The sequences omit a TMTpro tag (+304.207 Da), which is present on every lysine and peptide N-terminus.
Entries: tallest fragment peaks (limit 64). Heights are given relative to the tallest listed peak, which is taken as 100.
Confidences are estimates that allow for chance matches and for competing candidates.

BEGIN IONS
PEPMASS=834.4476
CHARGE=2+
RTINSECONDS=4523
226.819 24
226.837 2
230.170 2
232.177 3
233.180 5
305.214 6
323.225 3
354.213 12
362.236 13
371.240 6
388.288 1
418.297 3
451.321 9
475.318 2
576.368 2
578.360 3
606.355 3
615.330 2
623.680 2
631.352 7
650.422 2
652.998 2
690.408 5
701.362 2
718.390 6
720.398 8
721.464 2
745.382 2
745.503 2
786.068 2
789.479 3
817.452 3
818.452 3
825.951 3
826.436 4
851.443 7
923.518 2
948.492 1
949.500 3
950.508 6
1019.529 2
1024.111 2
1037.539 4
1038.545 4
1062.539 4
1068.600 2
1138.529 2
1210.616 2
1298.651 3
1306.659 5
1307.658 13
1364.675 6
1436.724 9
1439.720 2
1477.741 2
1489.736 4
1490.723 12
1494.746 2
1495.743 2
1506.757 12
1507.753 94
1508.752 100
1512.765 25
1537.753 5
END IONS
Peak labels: y3 +PVR 371.240, y5 +PY 631.352, y6 +S 718.390, y7 +V 817.452, y8 +M 948.492, y9 +N 1062.539, y11 +PF 1306.659, b1 +G 362.236, b3 +PF 606.355, b4 +N 720.398, b5 +M 851.443, b6 +V 950.508, b7 +S 1037.539, y3-NH3 354.213, y6-NH3 701.362, b7-H2O 1019.529, a3 578.360, cleaved tag 305.214, b7 M+1 1038.545
Matches: {"GPFNMVSPYPVR": 0.99}
Modified residues: only the fixed ones
Elemental formula: C71[13C]7H119N17[15N]2O19S
Matched intensity: 20%
Cleavages seen: 7 of 11
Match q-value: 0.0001

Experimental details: Peptides were generated by digestion with trypsin. The mass spectrometer was Orbitrap Fusion Lumos.